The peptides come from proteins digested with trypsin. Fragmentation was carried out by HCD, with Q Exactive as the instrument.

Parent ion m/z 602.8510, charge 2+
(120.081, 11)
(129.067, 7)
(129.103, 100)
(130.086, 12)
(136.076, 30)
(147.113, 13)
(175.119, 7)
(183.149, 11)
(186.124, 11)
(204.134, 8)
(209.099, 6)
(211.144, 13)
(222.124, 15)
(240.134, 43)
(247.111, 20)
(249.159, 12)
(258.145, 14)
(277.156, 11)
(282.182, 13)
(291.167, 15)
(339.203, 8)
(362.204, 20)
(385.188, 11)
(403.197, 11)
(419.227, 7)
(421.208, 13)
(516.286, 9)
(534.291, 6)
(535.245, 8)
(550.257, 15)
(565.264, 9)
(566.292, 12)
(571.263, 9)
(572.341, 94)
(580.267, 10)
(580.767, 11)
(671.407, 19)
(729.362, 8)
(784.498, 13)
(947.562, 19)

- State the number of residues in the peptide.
  Residues: 11.

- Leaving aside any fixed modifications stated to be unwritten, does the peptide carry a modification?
  Modifications to report: none.

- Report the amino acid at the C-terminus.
  Residue: lysine (K).

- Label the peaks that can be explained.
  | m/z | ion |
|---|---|
| 147.113 | y(1) +K |
| 204.134 | y(2) +G |
| 291.167 | y(3) +S |
| 362.204 | y(4) +A |
| 572.341 | y(6) +PL |
| 671.407 | y(7) +V |
| 784.498 | y(8) +L |
| 947.562 | y(9) +Y |
| 258.145 | b(2) +EK |
| 421.208 | b(3) +Y |
| 534.291 | b(4) +L |
| 129.103 | y(1)-H2O |
| 130.086 | y(1)-NH3 |
| 186.124 | y(2)-H2O |
| 240.134 | b(2)-H2O |
| 403.197 | b(3)-H2O |
| 516.286 | b(4)-H2O |
| 183.149 | int. PL-CO |
| 211.144 | int. PL |
| 249.159 | int. YL-CO |
| 277.156 | int. YL |
| 282.182 | int. PLA |
| 136.076 | imm(Y) |

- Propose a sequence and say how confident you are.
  {"EKYLVPLASGK": "99%"}

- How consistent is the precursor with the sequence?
  That is an error of +0.9 ppm, since the calculated m/z is 602.8504.